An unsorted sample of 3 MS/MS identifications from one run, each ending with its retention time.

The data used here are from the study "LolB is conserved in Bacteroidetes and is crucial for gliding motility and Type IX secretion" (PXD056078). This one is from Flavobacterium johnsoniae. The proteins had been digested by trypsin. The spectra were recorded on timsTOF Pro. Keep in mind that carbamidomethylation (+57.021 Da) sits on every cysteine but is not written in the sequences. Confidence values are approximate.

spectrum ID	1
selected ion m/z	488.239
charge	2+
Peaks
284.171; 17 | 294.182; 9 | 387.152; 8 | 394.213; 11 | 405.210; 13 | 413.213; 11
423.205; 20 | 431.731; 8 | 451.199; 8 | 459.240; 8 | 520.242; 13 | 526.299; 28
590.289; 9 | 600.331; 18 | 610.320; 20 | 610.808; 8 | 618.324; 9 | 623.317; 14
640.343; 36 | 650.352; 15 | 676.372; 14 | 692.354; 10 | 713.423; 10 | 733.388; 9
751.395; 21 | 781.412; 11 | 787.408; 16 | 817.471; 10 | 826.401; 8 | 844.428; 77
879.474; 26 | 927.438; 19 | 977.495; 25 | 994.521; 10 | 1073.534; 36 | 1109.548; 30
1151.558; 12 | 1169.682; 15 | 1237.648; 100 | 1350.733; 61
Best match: MGFNIEHK
Confidence in the match: 0.99
Alternatives: none
Fragment assignments: 284.171 -> y2 | 413.213 -> y3 | 526.299 -> y4 | 640.343 -> y5 | 787.408 -> y6 | 394.213 -> y6²⁺ | 844.428 -> y7 | 623.317 -> y5-NH3
Recorded at 22.2 min

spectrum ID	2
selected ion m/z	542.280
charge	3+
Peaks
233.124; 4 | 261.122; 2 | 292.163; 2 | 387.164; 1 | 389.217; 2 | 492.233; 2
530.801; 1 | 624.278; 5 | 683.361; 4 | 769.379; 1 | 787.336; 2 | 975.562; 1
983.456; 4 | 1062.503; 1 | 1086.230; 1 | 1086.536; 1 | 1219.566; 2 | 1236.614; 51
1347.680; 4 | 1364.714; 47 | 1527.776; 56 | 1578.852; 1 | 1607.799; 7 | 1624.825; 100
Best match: PYKPRPVYGYNDR
Confidence in the match: 0.99
Alternatives: none
Fragment assignments: 624.278 -> y5 | 787.336 -> y6 | 983.456 -> y8 | 492.233 -> y8²⁺ | 1236.614 -> y10 | 1364.714 -> y11 | 1527.776 -> y12 | 261.122 -> b2 | 389.217 -> b3 | 387.164 -> y3-NH3 | 1219.566 -> y10-NH3 | 1347.680 -> y11-NH3 | 233.124 -> a2 | 1624.825 -> parent
Recorded at 16.1 min

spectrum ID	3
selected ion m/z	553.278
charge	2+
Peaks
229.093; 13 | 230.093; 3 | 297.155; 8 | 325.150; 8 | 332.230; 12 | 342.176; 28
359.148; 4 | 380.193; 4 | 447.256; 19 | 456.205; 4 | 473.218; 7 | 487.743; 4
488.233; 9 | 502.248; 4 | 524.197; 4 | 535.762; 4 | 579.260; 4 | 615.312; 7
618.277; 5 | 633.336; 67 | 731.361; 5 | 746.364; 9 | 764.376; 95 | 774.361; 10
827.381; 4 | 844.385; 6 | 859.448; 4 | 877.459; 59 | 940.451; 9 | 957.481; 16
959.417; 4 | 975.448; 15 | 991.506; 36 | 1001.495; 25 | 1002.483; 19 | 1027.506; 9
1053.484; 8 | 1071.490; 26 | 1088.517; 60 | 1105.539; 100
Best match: NNLMWDGKK
Confidence in the match: 0.99
Alternatives: none
Fragment assignments: 332.230 -> y3 | 447.256 -> y4 | 633.336 -> y5 | 764.376 -> y6 | 877.459 -> y7 | 991.506 -> y8 | 229.093 -> b2 | 342.176 -> b3 | 473.218 -> b4 | 746.364 -> y6-H2O | 859.448 -> y7-H2O | 487.743 -> y8-NH3²⁺ | 325.150 -> b3-NH3 | 1105.539 -> parent
Recorded at 31.0 min